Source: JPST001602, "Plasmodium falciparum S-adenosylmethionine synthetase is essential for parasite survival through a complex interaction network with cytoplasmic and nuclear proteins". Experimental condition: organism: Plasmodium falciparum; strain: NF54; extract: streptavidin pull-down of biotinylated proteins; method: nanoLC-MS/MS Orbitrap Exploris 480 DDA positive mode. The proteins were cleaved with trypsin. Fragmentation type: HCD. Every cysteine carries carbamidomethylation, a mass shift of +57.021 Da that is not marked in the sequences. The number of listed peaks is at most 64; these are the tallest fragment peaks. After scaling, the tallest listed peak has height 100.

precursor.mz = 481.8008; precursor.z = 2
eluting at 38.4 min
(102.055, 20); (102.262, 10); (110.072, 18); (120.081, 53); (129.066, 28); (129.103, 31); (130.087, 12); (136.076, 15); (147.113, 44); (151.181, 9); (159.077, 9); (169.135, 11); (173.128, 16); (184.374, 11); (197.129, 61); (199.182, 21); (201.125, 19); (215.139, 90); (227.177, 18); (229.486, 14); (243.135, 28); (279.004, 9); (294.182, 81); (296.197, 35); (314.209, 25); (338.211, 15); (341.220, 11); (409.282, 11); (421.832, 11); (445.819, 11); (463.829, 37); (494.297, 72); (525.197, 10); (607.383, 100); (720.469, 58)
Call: EIILSIFK (near certain)
Theoretical neutral mass: 961.5848 Da
Error: +2.3 ppm
Explained intensity: 72%
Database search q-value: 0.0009
Stretches of unproven order: E1-I2, S5-I6
Matched peaks:
  607.383 y5
  215.139 a2
  294.182 y2
  494.297 y4
  720.469 y6
  120.081 imm F
  147.113 y1
  296.197 internal ILS-H2O
  129.103 y1-H2O
  243.135 b2
  314.209 internal ILS
  199.182 internal II-CO
  102.055 a1
  201.125 internal LS
  227.177 internal II
  173.128 internal LS-CO
  338.211 b3-H2O
  130.087 y1-NH3